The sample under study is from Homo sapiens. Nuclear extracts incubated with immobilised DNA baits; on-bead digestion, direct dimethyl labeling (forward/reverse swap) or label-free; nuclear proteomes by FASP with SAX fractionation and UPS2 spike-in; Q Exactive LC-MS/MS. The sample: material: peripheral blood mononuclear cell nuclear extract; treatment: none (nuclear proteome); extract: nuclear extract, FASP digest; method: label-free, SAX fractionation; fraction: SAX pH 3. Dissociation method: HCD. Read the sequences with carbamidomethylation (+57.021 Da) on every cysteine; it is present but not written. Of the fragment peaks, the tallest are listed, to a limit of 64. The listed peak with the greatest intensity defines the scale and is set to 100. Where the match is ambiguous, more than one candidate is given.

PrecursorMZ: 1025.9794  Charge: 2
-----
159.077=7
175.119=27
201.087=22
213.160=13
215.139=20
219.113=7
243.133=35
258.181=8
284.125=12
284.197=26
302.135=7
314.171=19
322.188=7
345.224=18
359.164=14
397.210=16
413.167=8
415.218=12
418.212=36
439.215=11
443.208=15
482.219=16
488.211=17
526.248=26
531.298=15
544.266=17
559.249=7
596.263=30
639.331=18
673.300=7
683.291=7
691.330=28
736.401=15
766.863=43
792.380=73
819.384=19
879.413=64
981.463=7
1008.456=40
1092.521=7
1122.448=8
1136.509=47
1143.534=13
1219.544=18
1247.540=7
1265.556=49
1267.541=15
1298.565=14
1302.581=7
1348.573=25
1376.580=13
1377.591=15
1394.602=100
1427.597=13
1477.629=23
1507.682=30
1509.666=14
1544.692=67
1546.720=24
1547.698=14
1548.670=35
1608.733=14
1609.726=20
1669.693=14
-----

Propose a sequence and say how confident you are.
LEAETIEEQESPVNCFR
Est. probability: 99%

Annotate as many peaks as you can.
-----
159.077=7 unassigned
175.119=27 y1
201.087=22 internal EA
213.160=13 unassigned
215.139=20 a2
219.113=7 unassigned
243.133=35 b2
258.181=8 unassigned
284.125=12 internal AET-18
284.197=26 unassigned
302.135=7 internal AET
314.171=19 b3
322.188=7 y2
345.224=18 unassigned
359.164=14 unassigned
397.210=16 unassigned
413.167=8 unassigned
415.218=12 a4
418.212=36 unassigned
439.215=11 unassigned
443.208=15 b4
482.219=16 y3
488.211=17 unassigned
526.248=26 b5-18
531.298=15 unassigned
544.266=17 b5
559.249=7 unassigned
596.263=30 y4
639.331=18 b6-18
673.300=7 unassigned
683.291=7 unassigned
691.330=28 unassigned
736.401=15 unassigned
766.863=43 unassigned
792.380=73 y6
819.384=19 unassigned
879.413=64 y7
981.463=7 unassigned
1008.456=40 y8
1092.521=7 unassigned
1122.448=8 unassigned
1136.509=47 y9
1143.534=13 unassigned
1219.544=18 unassigned
1247.540=7 y10-18
1265.556=49 y10
1267.541=15 unassigned
1298.565=14 unassigned
1302.581=7 unassigned
1348.573=25 unassigned
1376.580=13 y11-18
1377.591=15 y11-18 M+1
1394.602=100 y11
1427.597=13 unassigned
1477.629=23 unassigned
1507.682=30 y12
1509.666=14 unassigned
1544.692=67 unassigned
1546.720=24 unassigned
1547.698=14 unassigned
1548.670=35 unassigned
1608.733=14 y13
1609.726=20 y13 M+1
1669.693=14 unassigned
-----

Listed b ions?
b2, b3, b4 and b5.

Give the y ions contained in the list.
y1, y2, y3, y4, y6, y7, y8, y9, y10, y11, y12 and y13.

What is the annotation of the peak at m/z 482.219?
The annotation at m/z 482.219 is y3, which stands for the last 3 residues (CFR), charge 1+.